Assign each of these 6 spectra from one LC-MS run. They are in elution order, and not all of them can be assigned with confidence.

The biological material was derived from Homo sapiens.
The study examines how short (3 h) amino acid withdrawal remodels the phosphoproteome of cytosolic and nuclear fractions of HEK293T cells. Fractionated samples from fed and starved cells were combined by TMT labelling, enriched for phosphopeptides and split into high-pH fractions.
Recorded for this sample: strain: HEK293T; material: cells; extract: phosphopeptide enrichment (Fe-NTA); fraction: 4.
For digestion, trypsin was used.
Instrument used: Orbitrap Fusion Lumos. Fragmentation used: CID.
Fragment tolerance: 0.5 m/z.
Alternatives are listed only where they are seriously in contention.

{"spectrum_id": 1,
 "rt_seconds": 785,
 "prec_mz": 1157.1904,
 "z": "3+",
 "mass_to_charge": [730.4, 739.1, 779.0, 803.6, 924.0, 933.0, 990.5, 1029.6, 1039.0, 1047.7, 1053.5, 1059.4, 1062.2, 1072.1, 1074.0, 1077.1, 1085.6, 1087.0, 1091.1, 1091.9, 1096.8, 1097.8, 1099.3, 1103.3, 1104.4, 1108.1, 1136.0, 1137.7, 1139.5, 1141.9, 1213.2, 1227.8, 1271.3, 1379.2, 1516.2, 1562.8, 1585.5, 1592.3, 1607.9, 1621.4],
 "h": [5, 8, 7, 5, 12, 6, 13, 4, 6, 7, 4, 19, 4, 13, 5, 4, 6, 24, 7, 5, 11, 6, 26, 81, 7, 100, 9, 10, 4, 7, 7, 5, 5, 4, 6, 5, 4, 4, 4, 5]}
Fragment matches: y12 2+ at 990.5; y16 2+ at 1227.8; y13-H2O 2+ at 1039.0; y14-H2O 2+ at 1096.8; b13-H3PO4 2+ at 1029.6
Best match: (tmt)-K(tmt)M(ox)S(ph)DDEDDDEEEYGK(tmt)EEHEK(tmt)
Confidence: 90%
Calculated mass: 3468.5575 Da
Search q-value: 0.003
Measured neutral mass: 3468.549 Da

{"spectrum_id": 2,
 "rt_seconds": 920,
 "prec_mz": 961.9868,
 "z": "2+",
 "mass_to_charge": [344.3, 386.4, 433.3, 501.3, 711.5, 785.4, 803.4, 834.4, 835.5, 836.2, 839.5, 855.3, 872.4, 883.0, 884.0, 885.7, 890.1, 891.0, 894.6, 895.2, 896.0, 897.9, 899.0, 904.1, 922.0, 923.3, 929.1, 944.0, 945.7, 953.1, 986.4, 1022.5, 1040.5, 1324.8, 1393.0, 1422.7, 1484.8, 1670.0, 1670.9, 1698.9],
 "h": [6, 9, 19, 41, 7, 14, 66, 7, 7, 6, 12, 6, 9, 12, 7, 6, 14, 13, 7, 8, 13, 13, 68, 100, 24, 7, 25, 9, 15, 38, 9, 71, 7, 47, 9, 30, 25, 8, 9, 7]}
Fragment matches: y2 at 433.3; y6 at 803.4; y11 at 1422.7; b1 at 386.4; b2 at 501.3; b4 at 711.5; b5 at 839.5; y6-H2O at 785.4; y7-H3PO4 at 872.4; y8-H3PO4 at 986.4; y11-H3PO4 at 1324.8; b7-H3PO4 at 1022.5; parent-H2O 2+ at 953.1
Best match: (tmt)-RDPLQNS(ph)PGSEGK(tmt)
Confidence: 85%
Lower-ranked matches: (tmt)-RDPLQNSPGS(ph)EGK(tmt) [15%]
Calculated mass: 1921.9665 Da
Measured neutral mass: 1921.959 Da

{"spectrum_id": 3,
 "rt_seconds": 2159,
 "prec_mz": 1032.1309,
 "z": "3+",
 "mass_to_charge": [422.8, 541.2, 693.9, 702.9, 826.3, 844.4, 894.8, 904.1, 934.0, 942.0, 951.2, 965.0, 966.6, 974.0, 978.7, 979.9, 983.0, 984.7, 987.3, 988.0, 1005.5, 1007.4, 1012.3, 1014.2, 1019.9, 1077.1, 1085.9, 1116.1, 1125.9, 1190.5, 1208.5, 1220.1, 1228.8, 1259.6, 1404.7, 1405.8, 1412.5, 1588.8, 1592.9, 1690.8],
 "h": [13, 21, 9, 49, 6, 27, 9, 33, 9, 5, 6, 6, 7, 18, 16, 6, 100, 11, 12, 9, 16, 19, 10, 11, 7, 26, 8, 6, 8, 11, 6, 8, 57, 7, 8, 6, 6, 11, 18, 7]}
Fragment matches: y7 at 844.4; y7 2+ at 422.8; y12 2+ at 702.9; y16 2+ at 904.1; y20 2+ at 1116.1; y23 2+ at 1228.8; b15 at 1690.8; b20 2+ at 1125.9; y14-H2O at 1588.8; y16-H2O 2+ at 894.8; b4-H3PO4 at 541.2; b11-H3PO4 at 1190.5; b19-H3PO4 2+ at 1019.9; b20-H3PO4 2+ at 1077.1; y12 or y26 2+ at 1404.7
Best match: (tmt)-GNAS(ph)PGAATHDSLSDYGPQDSRPTPMR
Confidence: 60%
Measured neutral mass: 3093.371 Da

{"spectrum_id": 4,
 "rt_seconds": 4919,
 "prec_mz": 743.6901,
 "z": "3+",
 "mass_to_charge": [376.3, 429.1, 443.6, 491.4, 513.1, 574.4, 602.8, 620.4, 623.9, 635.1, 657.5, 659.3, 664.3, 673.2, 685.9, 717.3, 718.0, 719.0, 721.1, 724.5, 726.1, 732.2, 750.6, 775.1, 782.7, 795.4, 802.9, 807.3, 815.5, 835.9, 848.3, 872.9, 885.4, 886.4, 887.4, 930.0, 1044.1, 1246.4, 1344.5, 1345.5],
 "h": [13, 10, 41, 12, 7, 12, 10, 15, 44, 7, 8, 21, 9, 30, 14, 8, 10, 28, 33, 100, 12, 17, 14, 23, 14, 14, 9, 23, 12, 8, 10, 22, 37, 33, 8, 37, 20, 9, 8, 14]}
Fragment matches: y9 at 885.4; y9 2+ at 443.6; y14 2+ at 718.0; b3 at 513.1; b5 at 795.4; b10 at 1344.5; b10 2+ at 673.2; b11 2+ at 721.1; y6 or b9-H3PO4 2+ at 574.4
Best match: (tmt)-GLLS(ph)DSM(ox)TDVPVDTGVAAR
Confidence: 60%
Lower-ranked matches: (tmt)-GLLSDS(ph)M(ox)TDVPVDTGVAAR [15%]; (tmt)-GLLSDSM(ox)T(ph)DVPVDTGVAAR [15%]
Measured neutral mass: 2228.048 Da

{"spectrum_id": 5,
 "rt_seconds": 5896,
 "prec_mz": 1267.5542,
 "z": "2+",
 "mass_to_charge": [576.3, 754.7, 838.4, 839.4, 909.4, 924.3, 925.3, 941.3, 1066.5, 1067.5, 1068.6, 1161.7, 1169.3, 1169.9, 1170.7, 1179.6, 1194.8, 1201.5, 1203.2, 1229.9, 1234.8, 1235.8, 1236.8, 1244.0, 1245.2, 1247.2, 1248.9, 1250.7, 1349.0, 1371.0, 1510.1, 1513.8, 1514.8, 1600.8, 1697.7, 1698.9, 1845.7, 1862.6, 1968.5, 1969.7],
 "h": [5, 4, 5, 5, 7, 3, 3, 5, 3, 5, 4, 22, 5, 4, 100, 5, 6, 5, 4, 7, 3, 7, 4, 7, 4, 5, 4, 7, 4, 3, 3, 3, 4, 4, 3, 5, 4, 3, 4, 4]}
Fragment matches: y3 at 576.3; y5 at 838.4; y7 at 1066.5; y9-H3PO4 at 1250.7; b6-H2O at 924.3
Best match: (tmt)-S(ph)PVFSDEDS(ph)DLDFDISK(tmt)
Confidence: 65%
Lower-ranked matches: (tmt)-S(ph)PVFS(ph)DEDSDLDFDISK(tmt) [15%]; (tmt)-SPVFS(ph)DEDS(ph)DLDFDISK(tmt) [10%]
Measured neutral mass: 2533.094 Da

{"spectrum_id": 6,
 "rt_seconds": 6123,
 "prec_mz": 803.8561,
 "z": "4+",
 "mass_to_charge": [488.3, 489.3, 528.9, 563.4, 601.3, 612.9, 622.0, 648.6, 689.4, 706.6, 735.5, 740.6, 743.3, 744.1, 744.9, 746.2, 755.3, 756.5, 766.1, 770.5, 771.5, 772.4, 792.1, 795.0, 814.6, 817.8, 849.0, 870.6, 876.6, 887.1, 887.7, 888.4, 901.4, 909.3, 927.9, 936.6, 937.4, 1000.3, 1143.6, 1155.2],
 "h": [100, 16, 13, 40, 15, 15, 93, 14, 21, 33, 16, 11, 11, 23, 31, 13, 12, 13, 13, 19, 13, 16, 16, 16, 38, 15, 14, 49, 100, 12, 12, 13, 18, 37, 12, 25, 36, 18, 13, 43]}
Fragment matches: y4 at 488.3; y5 at 601.3; y7 at 772.4; y15 2+ at 817.8; y16 2+ at 901.4; b11 2+ at 706.6; y7-NH3 at 755.3; b9-H3PO4 at 1143.6; b13-H3PO4 2+ at 814.6; y4 iso1 at 489.3
Best match: (tmt)-LLDLSDS(ph)TSVAS(ph)FPSADETDGNLPESR
Confidence: 30%
Lower-ranked matches: (tmt)-LLDLS(ph)DSTSVAS(ph)FPSADETDGNLPESR [10%]; (tmt)-LLDLSDS(ph)TS(ph)VASFPSADETDGNLPESR [10%]; (tmt)-LLDLSDST(ph)SVAS(ph)FPSADETDGNLPESR [10%]
Measured neutral mass: 3211.395 Da